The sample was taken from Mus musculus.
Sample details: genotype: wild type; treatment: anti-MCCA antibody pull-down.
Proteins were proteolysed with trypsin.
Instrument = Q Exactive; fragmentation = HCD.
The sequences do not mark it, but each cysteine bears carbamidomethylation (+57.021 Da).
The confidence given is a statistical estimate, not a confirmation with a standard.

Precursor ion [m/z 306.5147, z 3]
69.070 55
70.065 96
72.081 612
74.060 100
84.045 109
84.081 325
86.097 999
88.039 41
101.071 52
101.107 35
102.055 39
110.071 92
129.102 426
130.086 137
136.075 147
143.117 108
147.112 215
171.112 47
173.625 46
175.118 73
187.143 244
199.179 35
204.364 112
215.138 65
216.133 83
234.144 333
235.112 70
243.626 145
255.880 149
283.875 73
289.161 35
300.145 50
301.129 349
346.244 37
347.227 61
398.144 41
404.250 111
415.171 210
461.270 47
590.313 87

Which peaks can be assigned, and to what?
immonium L/I = 86.097; y1-18 = 129.102; immonium K-17 = 84.081; a2 = 187.143; y1 = 147.112; y1-17 = 130.086; immonium E-18 = 84.045; y1^2+ = 74.060; y5 = 590.313; b2 = 215.138; y4 = 461.270; y3^2+ = 173.625; immonium D = 88.039; immonium E = 102.055; y3 = 346.244; immonium K = 101.107

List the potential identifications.
TIIEDAKK, 99%

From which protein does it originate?
MICOS complex subunit Mic60 (Immt, Q8CAQ8), residues 306 to 313.

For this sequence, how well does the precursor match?
Using the theoretical m/z of 306.5149, one obtains an error of -0.7 ppm.

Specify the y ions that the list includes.
y1, y3, y4 and y5.

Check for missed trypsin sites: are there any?
The sequence shows 1: after K7.